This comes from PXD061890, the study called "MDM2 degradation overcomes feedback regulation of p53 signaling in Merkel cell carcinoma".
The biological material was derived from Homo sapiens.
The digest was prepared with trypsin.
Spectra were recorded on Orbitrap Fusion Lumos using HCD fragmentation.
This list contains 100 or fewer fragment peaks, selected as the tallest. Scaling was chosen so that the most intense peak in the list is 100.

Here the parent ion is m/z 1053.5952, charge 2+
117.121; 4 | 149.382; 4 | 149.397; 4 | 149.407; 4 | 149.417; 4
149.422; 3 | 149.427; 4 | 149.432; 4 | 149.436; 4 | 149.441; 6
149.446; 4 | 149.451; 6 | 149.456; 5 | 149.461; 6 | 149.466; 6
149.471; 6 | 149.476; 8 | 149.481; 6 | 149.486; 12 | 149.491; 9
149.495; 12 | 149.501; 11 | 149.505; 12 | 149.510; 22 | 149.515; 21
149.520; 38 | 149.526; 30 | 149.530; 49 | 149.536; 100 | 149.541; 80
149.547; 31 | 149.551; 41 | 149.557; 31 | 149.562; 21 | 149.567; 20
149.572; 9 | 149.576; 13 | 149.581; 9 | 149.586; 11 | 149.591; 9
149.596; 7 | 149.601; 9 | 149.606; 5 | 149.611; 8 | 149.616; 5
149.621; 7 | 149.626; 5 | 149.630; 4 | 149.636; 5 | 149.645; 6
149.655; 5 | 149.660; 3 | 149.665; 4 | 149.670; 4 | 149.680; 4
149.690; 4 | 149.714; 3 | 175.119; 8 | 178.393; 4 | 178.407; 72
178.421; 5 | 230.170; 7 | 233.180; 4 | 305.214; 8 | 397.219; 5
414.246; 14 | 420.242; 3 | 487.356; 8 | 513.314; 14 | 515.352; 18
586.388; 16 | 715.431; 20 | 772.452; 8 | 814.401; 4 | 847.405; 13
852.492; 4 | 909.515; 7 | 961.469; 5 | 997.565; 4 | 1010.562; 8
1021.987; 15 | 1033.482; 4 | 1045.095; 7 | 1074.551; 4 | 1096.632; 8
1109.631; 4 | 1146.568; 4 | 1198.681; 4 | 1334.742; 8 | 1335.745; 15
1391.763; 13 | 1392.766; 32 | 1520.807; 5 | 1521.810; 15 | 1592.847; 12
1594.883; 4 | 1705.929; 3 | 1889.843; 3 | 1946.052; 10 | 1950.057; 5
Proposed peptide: [+304.2071]-PLAEGPQVTGPIEVPAAR
Confidence in the match: 90%
Modifications: a TMTpro tag on the N-terminus | Monoisotopic mass: 2105.1805 Da | Error: -2.2 ppm | Bonds covered: 11 of 17 | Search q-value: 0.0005 | From protein: Cysteine-rich protein 2 (CRIP2, P52943) | Organism: Homo sapiens | Stretches of unproven order: P1-L2, P6-Q7, P11-E13, P15-A17
Ions assigned: 715.43 -> b4+; 515.35 -> b2+; 586.39 -> b3+; 414.25 -> y4+; 513.31 -> y5+; 1391.76 -> y14+; 305.21 -> tag ion; 487.36 -> a2+; 1010.56 -> y10+; 175.12 -> y1+; 1334.74 -> y13+; 1096.63 -> b8+; 772.45 -> b5+; 909.52 -> y9+; 397.22 -> y4-NH3+; 1520.81 -> y15+; 997.57 -> b7+; 852.49 -> y8+; 1109.63 -> y11+